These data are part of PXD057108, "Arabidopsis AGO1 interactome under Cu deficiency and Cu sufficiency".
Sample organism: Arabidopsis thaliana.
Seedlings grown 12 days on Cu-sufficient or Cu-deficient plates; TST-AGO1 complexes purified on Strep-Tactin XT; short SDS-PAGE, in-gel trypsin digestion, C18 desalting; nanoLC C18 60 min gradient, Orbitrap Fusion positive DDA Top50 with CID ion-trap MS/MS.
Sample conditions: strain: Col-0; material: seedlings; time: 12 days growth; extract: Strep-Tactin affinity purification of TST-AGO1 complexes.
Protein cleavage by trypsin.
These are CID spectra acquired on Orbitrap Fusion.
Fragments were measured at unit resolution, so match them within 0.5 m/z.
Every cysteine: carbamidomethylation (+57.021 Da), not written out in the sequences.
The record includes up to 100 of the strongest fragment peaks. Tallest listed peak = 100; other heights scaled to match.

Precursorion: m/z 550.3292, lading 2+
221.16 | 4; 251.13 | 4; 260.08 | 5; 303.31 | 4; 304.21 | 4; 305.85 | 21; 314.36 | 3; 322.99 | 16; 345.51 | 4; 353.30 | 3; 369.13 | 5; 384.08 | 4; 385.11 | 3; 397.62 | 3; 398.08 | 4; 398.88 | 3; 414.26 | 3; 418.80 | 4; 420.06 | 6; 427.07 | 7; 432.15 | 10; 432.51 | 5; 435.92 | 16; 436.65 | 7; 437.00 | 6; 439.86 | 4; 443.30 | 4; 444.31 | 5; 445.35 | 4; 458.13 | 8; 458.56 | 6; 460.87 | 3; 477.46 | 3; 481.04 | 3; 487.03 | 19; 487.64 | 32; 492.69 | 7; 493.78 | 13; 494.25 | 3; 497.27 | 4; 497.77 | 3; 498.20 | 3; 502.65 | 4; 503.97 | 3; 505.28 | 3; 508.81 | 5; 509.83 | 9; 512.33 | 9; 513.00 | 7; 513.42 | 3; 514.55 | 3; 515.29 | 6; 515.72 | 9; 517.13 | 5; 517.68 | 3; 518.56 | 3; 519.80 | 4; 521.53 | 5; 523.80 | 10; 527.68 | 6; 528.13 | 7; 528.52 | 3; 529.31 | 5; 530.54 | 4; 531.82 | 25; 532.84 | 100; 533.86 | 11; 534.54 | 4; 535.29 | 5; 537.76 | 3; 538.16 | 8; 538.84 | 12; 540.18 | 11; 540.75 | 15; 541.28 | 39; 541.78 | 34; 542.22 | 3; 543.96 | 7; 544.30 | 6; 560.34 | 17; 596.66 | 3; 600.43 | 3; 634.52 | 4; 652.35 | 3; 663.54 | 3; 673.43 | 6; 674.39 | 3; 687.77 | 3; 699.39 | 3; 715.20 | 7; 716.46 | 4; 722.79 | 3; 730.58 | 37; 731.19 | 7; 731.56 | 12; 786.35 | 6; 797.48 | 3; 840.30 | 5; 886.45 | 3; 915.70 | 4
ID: LAELLKEAGR (99%)
Modified residues: none
Elemental formula: C48H86N14O15
Calculated monoisotopic mass: 1098.6397 Da
Precursor error: +3.8 ppm
Backbone bonds with an ion: 6 of 9
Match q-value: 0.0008
Protein: Protein KINESIN LIGHT CHAIN-RELATED 1 (KLCR1, O81629)
Location: 564-573
Residues the ladder does not order: E3-L4, A8-R10
Annotation: 432.15: y4 | 458.13: y8²⁺ | 493.78: y9²⁺ | 512.33: a5 | 540.18: b5 | 541.28: precursor-H2O²⁺ | 560.34: y5 | 673.43: y6 | 674.39: y6 13C | 797.48: b7